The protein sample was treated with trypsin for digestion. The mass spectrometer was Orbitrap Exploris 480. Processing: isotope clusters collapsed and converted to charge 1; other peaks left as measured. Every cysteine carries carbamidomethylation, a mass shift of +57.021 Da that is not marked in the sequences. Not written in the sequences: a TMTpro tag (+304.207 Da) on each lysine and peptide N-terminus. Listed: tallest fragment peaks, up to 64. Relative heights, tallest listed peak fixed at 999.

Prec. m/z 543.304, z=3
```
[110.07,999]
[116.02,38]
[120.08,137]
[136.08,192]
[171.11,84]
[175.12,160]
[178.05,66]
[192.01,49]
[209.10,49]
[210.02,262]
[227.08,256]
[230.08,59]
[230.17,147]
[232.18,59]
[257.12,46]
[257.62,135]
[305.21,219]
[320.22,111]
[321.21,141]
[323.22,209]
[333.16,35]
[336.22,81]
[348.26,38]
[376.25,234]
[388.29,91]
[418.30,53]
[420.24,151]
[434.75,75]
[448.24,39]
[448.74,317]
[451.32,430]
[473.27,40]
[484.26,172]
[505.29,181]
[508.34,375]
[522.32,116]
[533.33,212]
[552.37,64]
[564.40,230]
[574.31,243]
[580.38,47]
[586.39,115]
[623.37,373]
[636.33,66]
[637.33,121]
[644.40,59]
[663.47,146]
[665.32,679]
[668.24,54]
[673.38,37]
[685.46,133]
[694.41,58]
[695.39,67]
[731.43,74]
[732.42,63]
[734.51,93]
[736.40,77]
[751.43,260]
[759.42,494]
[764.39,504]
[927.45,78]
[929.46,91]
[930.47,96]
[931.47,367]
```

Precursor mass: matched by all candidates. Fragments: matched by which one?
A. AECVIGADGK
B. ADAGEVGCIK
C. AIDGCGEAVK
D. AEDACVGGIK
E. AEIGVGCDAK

Best fit: A
Matched b and y fragment ions: 9 for A, 4 for B, 3 for C, 4 for D and 3 for E.

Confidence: high, 99%
Peak labels: y1 at 451.32 | y2 at 508.34 | y3 at 623.37 | y4 at 694.41 | y5 at 751.43 | b1 at 376.25 | b2 at 505.29 | b3 at 665.32 | b4 at 764.39 | a1 at 348.26 | a3 at 637.33 | a4 at 736.40 | intact tag at 305.21